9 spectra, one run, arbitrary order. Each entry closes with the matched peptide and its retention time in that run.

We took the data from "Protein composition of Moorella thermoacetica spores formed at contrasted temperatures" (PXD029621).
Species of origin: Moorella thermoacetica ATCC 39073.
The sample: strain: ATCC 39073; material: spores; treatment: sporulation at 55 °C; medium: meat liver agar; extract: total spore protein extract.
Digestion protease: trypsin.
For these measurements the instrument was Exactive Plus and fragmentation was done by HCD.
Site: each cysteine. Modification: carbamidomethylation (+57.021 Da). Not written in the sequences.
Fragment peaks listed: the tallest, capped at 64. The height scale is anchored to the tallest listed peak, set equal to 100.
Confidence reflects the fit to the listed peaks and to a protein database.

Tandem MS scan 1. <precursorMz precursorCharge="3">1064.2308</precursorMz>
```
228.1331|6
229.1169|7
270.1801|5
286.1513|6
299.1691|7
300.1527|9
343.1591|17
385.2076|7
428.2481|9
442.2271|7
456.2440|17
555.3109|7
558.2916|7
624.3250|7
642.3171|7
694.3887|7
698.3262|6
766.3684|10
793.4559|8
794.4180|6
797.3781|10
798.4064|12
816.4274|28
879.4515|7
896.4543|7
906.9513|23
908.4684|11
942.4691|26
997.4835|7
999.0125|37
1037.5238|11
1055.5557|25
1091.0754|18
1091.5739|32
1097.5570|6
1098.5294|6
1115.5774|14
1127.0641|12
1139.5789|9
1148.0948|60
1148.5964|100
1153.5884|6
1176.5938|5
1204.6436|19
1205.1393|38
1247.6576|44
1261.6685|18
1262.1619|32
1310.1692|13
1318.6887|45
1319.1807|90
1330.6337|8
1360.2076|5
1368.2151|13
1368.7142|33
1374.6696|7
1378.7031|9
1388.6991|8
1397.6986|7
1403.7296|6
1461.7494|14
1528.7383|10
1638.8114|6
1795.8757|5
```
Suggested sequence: GVLDAVNNINAIIAPELVGSDALDQREIDR
Conf.: 0.99
Fragment assignments:
```
228.1331|6 [int(NI)]
229.1169|7 [int(LD)]
270.1801|5 [b3]
286.1513|6 [int(RE)]
299.1691|7 [int(INA)]
300.1527|9 [int(LDA)]
343.1591|17 [unknown]
385.2076|7 [b4]
428.2481|9 [a5]
442.2271|7 [unknown]
456.2440|17 [b5]
555.3109|7 [b6]
558.2916|7 [y9^2]
624.3250|7 [unknown]
642.3171|7 [unknown]
694.3887|7 [unknown]
698.3262|6 [unknown]
766.3684|10 [b8-NH3]
793.4559|8 [unknown]
794.4180|6 [unknown]
797.3781|10 [unknown]
798.4064|12 [unknown]
816.4274|28 [y6]
879.4515|7 [b9-NH3]
896.4543|7 [unknown]
906.9513|23 [y16^2]
908.4684|11 [unknown]
942.4691|26 [y17^2]
997.4835|7 [unknown]
999.0125|37 [y18^2]
1037.5238|11 [unknown]
1055.5557|25 [y19^2]
1091.0754|18 [y20^2]
1091.5739|32 [y20^2 M+1]
1097.5570|6 [y9-H2O]
1098.5294|6 [unknown]
1115.5774|14 [y9]
1127.0641|12 [unknown]
1139.5789|9 [y21-NH3^2]
1148.0948|60 [y21^2]
1148.5964|100 [y21^2 M+1]
1153.5884|6 [unknown]
1176.5938|5 [unknown]
1204.6436|19 [y22^2]
1205.1393|38 [y22^2 M+1]
1247.6576|44 [unknown]
1261.6685|18 [y23^2]
1262.1619|32 [y23^2 M+1]
1310.1692|13 [y24-NH3^2]
1318.6887|45 [y24^2]
1319.1807|90 [y24^2 M+1]
1330.6337|8 [unknown]
1360.2076|5 [unknown]
1368.2151|13 [y25^2]
1368.7142|33 [y25^2 M+1]
1374.6696|7 [y12]
1378.7031|9 [unknown]
1388.6991|8 [unknown]
1397.6986|7 [unknown]
1403.7296|6 [y26^2]
1461.7494|14 [unknown]
1528.7383|10 [unknown]
1638.8114|6 [unknown]
1795.8757|5 [y16-NH3]
```
Retention time: 83.2 min

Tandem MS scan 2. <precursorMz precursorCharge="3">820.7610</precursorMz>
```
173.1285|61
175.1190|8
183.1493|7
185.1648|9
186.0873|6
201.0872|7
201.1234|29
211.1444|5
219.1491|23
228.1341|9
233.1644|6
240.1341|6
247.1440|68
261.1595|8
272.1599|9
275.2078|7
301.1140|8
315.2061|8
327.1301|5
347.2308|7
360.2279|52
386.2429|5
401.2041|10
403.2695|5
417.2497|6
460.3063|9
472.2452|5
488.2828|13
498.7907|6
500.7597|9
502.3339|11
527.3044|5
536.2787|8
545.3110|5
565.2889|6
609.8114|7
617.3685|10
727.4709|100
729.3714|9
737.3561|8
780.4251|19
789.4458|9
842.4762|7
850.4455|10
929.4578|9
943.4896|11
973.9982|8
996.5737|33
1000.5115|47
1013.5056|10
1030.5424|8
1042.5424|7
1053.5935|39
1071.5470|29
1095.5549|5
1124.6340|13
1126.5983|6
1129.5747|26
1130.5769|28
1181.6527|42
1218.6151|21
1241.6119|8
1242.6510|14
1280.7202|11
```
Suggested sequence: TVAELGTKAEEIFAGYYDVQKK
Conf.: 0.99
Fragment assignments:
```
173.1285|61 [a2]
175.1190|8 [unknown]
183.1493|7 [unknown]
185.1648|9 [unknown]
186.0873|6 [unknown]
201.0872|7 [unknown]
201.1234|29 [b2]
211.1444|5 [unknown]
219.1491|23 [unknown]
228.1341|9 [unknown]
233.1644|6 [unknown]
240.1341|6 [unknown]
247.1440|68 [unknown]
261.1595|8 [unknown]
272.1599|9 [b3]
275.2078|7 [y2]
301.1140|8 [unknown]
315.2061|8 [unknown]
327.1301|5 [unknown]
347.2308|7 [unknown]
360.2279|52 [unknown]
386.2429|5 [y3-NH3]
401.2041|10 [b4]
403.2695|5 [y3]
417.2497|6 [unknown]
460.3063|9 [unknown]
472.2452|5 [y7^2]
488.2828|13 [unknown]
498.7907|6 [unknown]
500.7597|9 [unknown]
502.3339|11 [y4]
527.3044|5 [unknown]
536.2787|8 [y9^2]
545.3110|5 [unknown]
565.2889|6 [b11^2]
609.8114|7 [y10^2]
617.3685|10 [y5]
727.4709|100 [unknown]
729.3714|9 [unknown]
737.3561|8 [unknown]
780.4251|19 [y6]
789.4458|9 [unknown]
842.4762|7 [unknown]
850.4455|10 [unknown]
929.4578|9 [unknown]
943.4896|11 [y7]
973.9982|8 [y17^2]
996.5737|33 [unknown]
1000.5115|47 [unknown]
1013.5056|10 [unknown]
1030.5424|8 [y18^2]
1042.5424|7 [unknown]
1053.5935|39 [unknown]
1071.5470|29 [y9]
1095.5549|5 [unknown]
1124.6340|13 [unknown]
1126.5983|6 [unknown]
1129.5747|26 [b11]
1130.5769|28 [y20^2]
1181.6527|42 [unknown]
1218.6151|21 [y10]
1241.6119|8 [unknown]
1242.6510|14 [b12]
1280.7202|11 [unknown]
```
Retention time: 67.1 min

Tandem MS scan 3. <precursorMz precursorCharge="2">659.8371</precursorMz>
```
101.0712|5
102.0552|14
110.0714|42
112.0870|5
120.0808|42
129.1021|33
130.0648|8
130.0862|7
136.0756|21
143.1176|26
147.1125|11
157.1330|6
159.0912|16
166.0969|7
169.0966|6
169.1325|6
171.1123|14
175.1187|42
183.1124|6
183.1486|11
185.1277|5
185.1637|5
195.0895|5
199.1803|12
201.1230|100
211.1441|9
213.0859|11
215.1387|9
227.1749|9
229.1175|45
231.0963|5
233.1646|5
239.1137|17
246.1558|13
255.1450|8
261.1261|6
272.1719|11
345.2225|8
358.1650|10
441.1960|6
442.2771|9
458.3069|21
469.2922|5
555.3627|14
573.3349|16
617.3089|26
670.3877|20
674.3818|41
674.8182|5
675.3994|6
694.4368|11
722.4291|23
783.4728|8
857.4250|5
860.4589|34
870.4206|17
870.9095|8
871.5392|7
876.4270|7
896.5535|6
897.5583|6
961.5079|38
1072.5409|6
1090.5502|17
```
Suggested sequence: DLETWTDLVAR
Conf.: 0.99
Fragment assignments:
```
101.0712|5 [unknown]
102.0552|14 [imm. E]
110.0714|42 [unknown]
112.0870|5 [imm. R-NH3]
120.0808|42 [unknown]
129.1021|33 [unknown]
130.0648|8 [unknown]
130.0862|7 [unknown]
136.0756|21 [unknown]
143.1176|26 [int(VA-CO)]
147.1125|11 [unknown]
157.1330|6 [unknown]
159.0912|16 [imm. W]
166.0969|7 [unknown]
169.0966|6 [unknown]
169.1325|6 [unknown]
171.1123|14 [int(VA)]
175.1187|42 [y1]
183.1124|6 [unknown]
183.1486|11 [unknown]
185.1277|5 [unknown]
185.1637|5 [unknown]
195.0895|5 [unknown]
199.1803|12 [unknown]
201.1230|100 [a2]
211.1441|9 [unknown]
213.0859|11 [int(ET-H2O)]
215.1387|9 [unknown]
227.1749|9 [unknown]
229.1175|45 [b2]
231.0963|5 [int(ET)]
233.1646|5 [unknown]
239.1137|17 [unknown]
246.1558|13 [y2]
255.1450|8 [unknown]
261.1261|6 [unknown]
272.1719|11 [unknown]
345.2225|8 [y3]
358.1650|10 [unknown]
441.1960|6 [b4-H2O]
442.2771|9 [unknown]
458.3069|21 [y4]
469.2922|5 [unknown]
555.3627|14 [unknown]
573.3349|16 [y5]
617.3089|26 [unknown]
670.3877|20 [unknown]
674.3818|41 [y6]
674.8182|5 [unknown]
675.3994|6 [unknown]
694.4368|11 [unknown]
722.4291|23 [unknown]
783.4728|8 [unknown]
857.4250|5 [unknown]
860.4589|34 [y7]
870.4206|17 [unknown]
870.9095|8 [unknown]
871.5392|7 [unknown]
876.4270|7 [unknown]
896.5535|6 [unknown]
897.5583|6 [unknown]
961.5079|38 [y8]
1072.5409|6 [y9-H2O]
1090.5502|17 [y9]
```
Retention time: 68.5 min

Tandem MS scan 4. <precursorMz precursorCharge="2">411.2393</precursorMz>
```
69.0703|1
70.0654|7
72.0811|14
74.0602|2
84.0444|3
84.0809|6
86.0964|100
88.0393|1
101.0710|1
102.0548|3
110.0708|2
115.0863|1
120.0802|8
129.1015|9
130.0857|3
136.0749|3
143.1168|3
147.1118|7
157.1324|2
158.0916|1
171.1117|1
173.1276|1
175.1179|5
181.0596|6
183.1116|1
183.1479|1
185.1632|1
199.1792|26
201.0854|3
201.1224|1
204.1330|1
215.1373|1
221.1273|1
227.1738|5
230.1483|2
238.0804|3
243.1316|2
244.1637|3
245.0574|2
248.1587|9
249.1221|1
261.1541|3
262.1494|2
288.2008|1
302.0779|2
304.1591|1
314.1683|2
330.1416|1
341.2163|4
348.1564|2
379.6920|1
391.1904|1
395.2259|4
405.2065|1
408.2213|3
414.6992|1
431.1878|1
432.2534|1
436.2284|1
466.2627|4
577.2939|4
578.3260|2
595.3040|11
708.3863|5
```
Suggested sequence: LLEAFTK
Conf.: 0.90
Fragment assignments:
```
69.0703|1 [unknown]
70.0654|7 [unknown]
72.0811|14 [unknown]
74.0602|2 [imm. T]
84.0444|3 [imm. E-H2O]
84.0809|6 [imm. K-NH3]
86.0964|100 [imm. L/I]
88.0393|1 [unknown]
101.0710|1 [unknown]
102.0548|3 [imm. E]
110.0708|2 [unknown]
115.0863|1 [unknown]
120.0802|8 [imm. F]
129.1015|9 [y1-H2O]
130.0857|3 [y1-NH3]
136.0749|3 [unknown]
143.1168|3 [unknown]
147.1118|7 [y1]
157.1324|2 [unknown]
158.0916|1 [unknown]
171.1117|1 [unknown]
173.1276|1 [unknown]
175.1179|5 [unknown]
181.0596|6 [unknown]
183.1116|1 [unknown]
183.1479|1 [unknown]
185.1632|1 [unknown]
199.1792|26 [a2]
201.0854|3 [int(EA)]
201.1224|1 [unknown]
204.1330|1 [unknown]
215.1373|1 [int(LE-CO)]
221.1273|1 [int(FT-CO)]
227.1738|5 [b2]
230.1483|2 [y2-H2O]
238.0804|3 [unknown]
243.1316|2 [int(LE)]
244.1637|3 [unknown]
245.0574|2 [unknown]
248.1587|9 [y2]
249.1221|1 [int(FT)]
261.1541|3 [unknown]
262.1494|2 [unknown]
288.2008|1 [unknown]
302.0779|2 [unknown]
304.1591|1 [unknown]
314.1683|2 [int(LEA)]
330.1416|1 [unknown]
341.2163|4 [unknown]
348.1564|2 [unknown]
379.6920|1 [unknown]
391.1904|1 [unknown]
395.2259|4 [y3]
405.2065|1 [unknown]
408.2213|3 [unknown]
414.6992|1 [unknown]
431.1878|1 [unknown]
432.2534|1 [unknown]
436.2284|1 [unknown]
466.2627|4 [y4]
577.2939|4 [y5-H2O]
578.3260|2 [unknown]
595.3040|11 [y5]
708.3863|5 [y6]
```
Retention time: 41.3 min

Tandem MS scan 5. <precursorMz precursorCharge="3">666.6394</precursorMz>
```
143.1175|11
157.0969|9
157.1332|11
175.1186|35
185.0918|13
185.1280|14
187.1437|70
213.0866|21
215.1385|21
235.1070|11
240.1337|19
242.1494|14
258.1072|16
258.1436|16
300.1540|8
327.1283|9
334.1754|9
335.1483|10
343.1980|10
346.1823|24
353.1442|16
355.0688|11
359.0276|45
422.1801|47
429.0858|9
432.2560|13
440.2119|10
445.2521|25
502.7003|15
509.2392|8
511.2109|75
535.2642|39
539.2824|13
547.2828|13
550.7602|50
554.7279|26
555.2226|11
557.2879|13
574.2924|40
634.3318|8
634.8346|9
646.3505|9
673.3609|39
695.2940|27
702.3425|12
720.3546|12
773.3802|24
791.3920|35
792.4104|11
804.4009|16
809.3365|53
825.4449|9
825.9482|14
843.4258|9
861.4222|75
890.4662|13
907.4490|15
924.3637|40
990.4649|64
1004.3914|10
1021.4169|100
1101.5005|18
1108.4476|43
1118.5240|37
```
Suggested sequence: EKEAVYAVSPDNCLSCR
Conf.: 0.99
Fragment assignments:
```
143.1175|11 [unknown]
157.0969|9 [unknown]
157.1332|11 [unknown]
175.1186|35 [y1]
185.0918|13 [b3-H2O^2]
185.1280|14 [unknown]
187.1437|70 [unknown]
213.0866|21 [int(PD)]
215.1385|21 [unknown]
235.1070|11 [int(YA)]
240.1337|19 [b2-H2O]
242.1494|14 [unknown]
258.1072|16 [unknown]
258.1436|16 [b2]
300.1540|8 [int(EAV)]
327.1283|9 [int(PDN)]
334.1754|9 [int(AVY)]
335.1483|10 [y2]
343.1980|10 [unknown]
346.1823|24 [unknown]
353.1442|16 [unknown]
355.0688|11 [unknown]
359.0276|45 [unknown]
422.1801|47 [y3]
429.0858|9 [unknown]
432.2560|13 [unknown]
440.2119|10 [b4-H2O]
445.2521|25 [unknown]
502.7003|15 [y8-NH3^2]
509.2392|8 [unknown]
511.2109|75 [y8^2]
535.2642|39 [y4]
539.2824|13 [b5-H2O]
547.2828|13 [unknown]
550.7602|50 [unknown]
554.7279|26 [y9^2]
555.2226|11 [unknown]
557.2879|13 [b5]
574.2924|40 [unknown]
634.3318|8 [unknown]
634.8346|9 [unknown]
646.3505|9 [unknown]
673.3609|39 [unknown]
695.2940|27 [y5]
702.3425|12 [b6-H2O]
720.3546|12 [b6]
773.3802|24 [b7-H2O]
791.3920|35 [b7]
792.4104|11 [unknown]
804.4009|16 [unknown]
809.3365|53 [y6]
825.4449|9 [unknown]
825.9482|14 [unknown]
843.4258|9 [unknown]
861.4222|75 [unknown]
890.4662|13 [b8]
907.4490|15 [unknown]
924.3637|40 [y7]
990.4649|64 [unknown]
1004.3914|10 [y8-NH3]
1021.4169|100 [y8]
1101.5005|18 [unknown]
1108.4476|43 [y9]
1118.5240|37 [unknown]
```
Retention time: 37.0 min

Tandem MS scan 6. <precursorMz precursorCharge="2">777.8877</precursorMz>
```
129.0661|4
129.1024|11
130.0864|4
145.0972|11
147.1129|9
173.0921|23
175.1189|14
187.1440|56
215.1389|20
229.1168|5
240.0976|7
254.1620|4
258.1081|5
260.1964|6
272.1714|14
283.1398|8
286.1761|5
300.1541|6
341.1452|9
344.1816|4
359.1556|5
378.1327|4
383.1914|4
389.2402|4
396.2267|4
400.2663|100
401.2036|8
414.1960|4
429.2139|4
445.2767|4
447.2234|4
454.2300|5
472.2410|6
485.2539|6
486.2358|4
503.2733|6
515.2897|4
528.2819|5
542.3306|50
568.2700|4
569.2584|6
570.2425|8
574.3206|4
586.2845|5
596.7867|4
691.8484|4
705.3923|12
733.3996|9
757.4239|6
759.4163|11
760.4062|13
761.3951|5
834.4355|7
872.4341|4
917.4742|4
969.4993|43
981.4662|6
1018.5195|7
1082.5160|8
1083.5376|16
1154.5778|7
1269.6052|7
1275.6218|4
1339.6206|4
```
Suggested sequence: TALDANPDEIDPRK
Conf.: 0.90
Fragment assignments:
```
129.0661|4 [unknown]
129.1024|11 [y1-H2O]
130.0864|4 [y1-NH3]
145.0972|11 [a2]
147.1129|9 [y1]
173.0921|23 [b2]
175.1189|14 [unknown]
187.1440|56 [unknown]
215.1389|20 [unknown]
229.1168|5 [int(LD)]
240.0976|7 [unknown]
254.1620|4 [int(PR)]
258.1081|5 [unknown]
260.1964|6 [unknown]
272.1714|14 [unknown]
283.1398|8 [int(ANP)]
286.1761|5 [b3]
300.1541|6 [int(ALD)]
341.1452|9 [unknown]
344.1816|4 [unknown]
359.1556|5 [unknown]
378.1327|4 [unknown]
383.1914|4 [b4-H2O]
389.2402|4 [unknown]
396.2267|4 [unknown]
400.2663|100 [y3]
401.2036|8 [b4]
414.1960|4 [int(LDAN)]
429.2139|4 [unknown]
445.2767|4 [unknown]
447.2234|4 [unknown]
454.2300|5 [b5-H2O]
472.2410|6 [b5]
485.2539|6 [y8^2]
486.2358|4 [unknown]
503.2733|6 [unknown]
515.2897|4 [y4]
528.2819|5 [unknown]
542.3306|50 [unknown]
568.2700|4 [b6-H2O]
569.2584|6 [b6-NH3]
570.2425|8 [int(PDEID)]
574.3206|4 [unknown]
586.2845|5 [b6]
596.7867|4 [unknown]
691.8484|4 [y12^2]
705.3923|12 [unknown]
733.3996|9 [unknown]
757.4239|6 [y6]
759.4163|11 [unknown]
760.4062|13 [unknown]
761.3951|5 [unknown]
834.4355|7 [unknown]
872.4341|4 [unknown]
917.4742|4 [unknown]
969.4993|43 [y8]
981.4662|6 [unknown]
1018.5195|7 [unknown]
1082.5160|8 [unknown]
1083.5376|16 [y9]
1154.5778|7 [y10]
1269.6052|7 [y11]
1275.6218|4 [unknown]
1339.6206|4 [unknown]
```
Retention time: 33.8 min

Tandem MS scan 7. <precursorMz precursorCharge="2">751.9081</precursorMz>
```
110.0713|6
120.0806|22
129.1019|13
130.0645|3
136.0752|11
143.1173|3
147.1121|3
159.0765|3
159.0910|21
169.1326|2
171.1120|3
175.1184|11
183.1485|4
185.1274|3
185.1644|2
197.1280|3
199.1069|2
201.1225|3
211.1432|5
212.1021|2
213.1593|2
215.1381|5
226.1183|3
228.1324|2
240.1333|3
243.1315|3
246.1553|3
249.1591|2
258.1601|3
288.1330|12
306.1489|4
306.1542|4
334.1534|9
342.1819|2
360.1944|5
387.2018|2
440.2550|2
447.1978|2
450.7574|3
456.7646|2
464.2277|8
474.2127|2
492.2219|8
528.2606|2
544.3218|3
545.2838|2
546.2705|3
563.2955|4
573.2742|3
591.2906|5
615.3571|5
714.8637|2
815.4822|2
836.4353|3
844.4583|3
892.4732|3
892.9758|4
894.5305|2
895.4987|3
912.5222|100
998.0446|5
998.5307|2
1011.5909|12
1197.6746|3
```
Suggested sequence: GTFWVPTVAAIANR
Conf.: 0.99
Fragment assignments:
```
110.0713|6 [unknown]
120.0806|22 [imm. F]
129.1019|13 [unknown]
130.0645|3 [unknown]
136.0752|11 [unknown]
143.1173|3 [int(VA-CO)]
147.1121|3 [unknown]
159.0765|3 [b2]
159.0910|21 [imm. W]
169.1326|2 [int(VP-CO)]
171.1120|3 [int(VA)]
175.1184|11 [y1]
183.1485|4 [unknown]
185.1274|3 [int(AI)]
185.1644|2 [unknown]
197.1280|3 [int(VP)]
199.1069|2 [int(PT)]
201.1225|3 [int(TV)]
211.1432|5 [unknown]
212.1021|2 [unknown]
213.1593|2 [unknown]
215.1381|5 [unknown]
226.1183|3 [unknown]
228.1324|2 [unknown]
240.1333|3 [unknown]
243.1315|3 [unknown]
246.1553|3 [unknown]
249.1591|2 [unknown]
258.1601|3 [unknown]
288.1330|12 [b3-H2O]
306.1489|4 [b3]
306.1542|4 [unknown]
334.1534|9 [int(FW)]
342.1819|2 [unknown]
360.1944|5 [y3]
387.2018|2 [unknown]
440.2550|2 [unknown]
447.1978|2 [unknown]
450.7574|3 [unknown]
456.7646|2 [y9^2]
464.2277|8 [a4]
474.2127|2 [b4-H2O]
492.2219|8 [b4]
528.2606|2 [unknown]
544.3218|3 [y5]
545.2838|2 [unknown]
546.2705|3 [unknown]
563.2955|4 [a5]
573.2742|3 [b5-H2O]
591.2906|5 [b5]
615.3571|5 [y6]
714.8637|2 [unknown]
815.4822|2 [y8]
836.4353|3 [unknown]
844.4583|3 [unknown]
892.4732|3 [unknown]
892.9758|4 [unknown]
894.5305|2 [unknown]
895.4987|3 [y9-NH3]
912.5222|100 [y9]
998.0446|5 [unknown]
998.5307|2 [unknown]
1011.5909|12 [y10]
1197.6746|3 [y11]
```
Retention time: 69.6 min

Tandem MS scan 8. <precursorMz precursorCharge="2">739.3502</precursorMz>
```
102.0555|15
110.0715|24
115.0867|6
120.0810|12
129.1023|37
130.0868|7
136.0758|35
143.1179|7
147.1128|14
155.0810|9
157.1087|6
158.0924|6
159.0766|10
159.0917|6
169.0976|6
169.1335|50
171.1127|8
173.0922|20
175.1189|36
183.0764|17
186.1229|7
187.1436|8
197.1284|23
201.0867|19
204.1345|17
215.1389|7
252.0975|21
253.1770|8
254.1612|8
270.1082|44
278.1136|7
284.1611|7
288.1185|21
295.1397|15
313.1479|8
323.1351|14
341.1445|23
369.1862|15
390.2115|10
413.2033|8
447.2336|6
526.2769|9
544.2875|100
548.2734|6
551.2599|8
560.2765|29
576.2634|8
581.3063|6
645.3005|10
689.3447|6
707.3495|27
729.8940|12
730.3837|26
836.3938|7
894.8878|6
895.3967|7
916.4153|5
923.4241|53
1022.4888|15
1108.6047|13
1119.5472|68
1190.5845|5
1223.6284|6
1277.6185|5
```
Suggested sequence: EASAPVSEYPGWGK
Conf.: 0.99
Fragment assignments:
```
102.0555|15 [a1]
110.0715|24 [unknown]
115.0867|6 [unknown]
120.0810|12 [unknown]
129.1023|37 [y1-H2O]
130.0868|7 [y1-NH3]
136.0758|35 [imm. Y]
143.1179|7 [unknown]
147.1128|14 [y1]
155.0810|9 [int(PG)]
157.1087|6 [unknown]
158.0924|6 [unknown]
159.0766|10 [int(AS)]
159.0917|6 [imm. W]
169.0976|6 [int(AP)]
169.1335|50 [int(PV-CO)]
171.1127|8 [unknown]
173.0922|20 [a2]
175.1189|36 [unknown]
183.0764|17 [b2-H2O]
186.1229|7 [y2-H2O]
187.1436|8 [unknown]
197.1284|23 [int(PV)]
201.0867|19 [b2]
204.1345|17 [y2]
215.1389|7 [unknown]
252.0975|21 [unknown]
253.1770|8 [unknown]
254.1612|8 [unknown]
270.1082|44 [b3-H2O]
278.1136|7 [unknown]
284.1611|7 [int(PVS)]
288.1185|21 [b3]
295.1397|15 [unknown]
313.1479|8 [unknown]
323.1351|14 [unknown]
341.1445|23 [b4-H2O]
369.1862|15 [unknown]
390.2115|10 [y3]
413.2033|8 [int(PVSE)]
447.2336|6 [y4]
526.2769|9 [unknown]
544.2875|100 [y5]
548.2734|6 [unknown]
551.2599|8 [unknown]
560.2765|29 [y10^2]
576.2634|8 [int(PVSEY)]
581.3063|6 [unknown]
645.3005|10 [unknown]
689.3447|6 [unknown]
707.3495|27 [y6]
729.8940|12 [unknown]
730.3837|26 [unknown]
836.3938|7 [y7]
894.8878|6 [unknown]
895.3967|7 [unknown]
916.4153|5 [unknown]
923.4241|53 [y8]
1022.4888|15 [y9]
1108.6047|13 [unknown]
1119.5472|68 [y10]
1190.5845|5 [y11]
1223.6284|6 [unknown]
1277.6185|5 [y12]
```
Retention time: 42.8 min

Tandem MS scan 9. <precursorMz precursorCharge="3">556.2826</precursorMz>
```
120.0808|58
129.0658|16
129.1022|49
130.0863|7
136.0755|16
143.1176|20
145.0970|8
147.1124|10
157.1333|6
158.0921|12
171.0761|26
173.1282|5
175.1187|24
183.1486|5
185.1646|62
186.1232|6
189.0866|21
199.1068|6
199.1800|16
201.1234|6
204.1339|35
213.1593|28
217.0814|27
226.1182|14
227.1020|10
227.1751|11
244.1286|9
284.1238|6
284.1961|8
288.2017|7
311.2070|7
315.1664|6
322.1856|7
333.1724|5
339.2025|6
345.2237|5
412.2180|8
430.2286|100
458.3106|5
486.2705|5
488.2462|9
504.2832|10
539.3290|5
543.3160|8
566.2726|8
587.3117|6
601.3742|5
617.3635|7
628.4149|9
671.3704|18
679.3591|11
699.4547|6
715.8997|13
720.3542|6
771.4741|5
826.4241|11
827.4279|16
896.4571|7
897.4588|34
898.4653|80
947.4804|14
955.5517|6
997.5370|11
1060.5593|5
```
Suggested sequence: TDFDKIFEGAIPEGK
Conf.: 0.99
Fragment assignments:
```
120.0808|58 [imm. F]
129.0658|16 [unknown]
129.1022|49 [y1-H2O]
130.0863|7 [y1-NH3]
136.0755|16 [unknown]
143.1176|20 [unknown]
145.0970|8 [unknown]
147.1124|10 [y1]
157.1333|6 [unknown]
158.0921|12 [unknown]
171.0761|26 [unknown]
173.1282|5 [unknown]
175.1187|24 [unknown]
183.1486|5 [unknown]
185.1646|62 [unknown]
186.1232|6 [y2-H2O]
189.0866|21 [a2]
199.1068|6 [unknown]
199.1800|16 [unknown]
201.1234|6 [unknown]
204.1339|35 [y2]
213.1593|28 [unknown]
217.0814|27 [b2]
226.1182|14 [unknown]
227.1020|10 [unknown]
227.1751|11 [unknown]
244.1286|9 [unknown]
284.1238|6 [int(PEG)]
284.1961|8 [unknown]
288.2017|7 [unknown]
311.2070|7 [unknown]
315.1664|6 [y3-H2O]
322.1856|7 [unknown]
333.1724|5 [y3]
339.2025|6 [int(GAIP)]
345.2237|5 [unknown]
412.2180|8 [y4-H2O]
430.2286|100 [y4]
458.3106|5 [unknown]
486.2705|5 [unknown]
488.2462|9 [unknown]
504.2832|10 [int(FDKI)]
539.3290|5 [unknown]
543.3160|8 [y5]
566.2726|8 [unknown]
587.3117|6 [unknown]
601.3742|5 [unknown]
617.3635|7 [unknown]
628.4149|9 [unknown]
671.3704|18 [y7]
679.3591|11 [unknown]
699.4547|6 [unknown]
715.8997|13 [unknown]
720.3542|6 [b6]
771.4741|5 [unknown]
826.4241|11 [unknown]
827.4279|16 [unknown]
896.4571|7 [unknown]
897.4588|34 [unknown]
898.4653|80 [unknown]
947.4804|14 [y9]
955.5517|6 [unknown]
997.5370|11 [unknown]
1060.5593|5 [y10]
```
Retention time: 61.3 min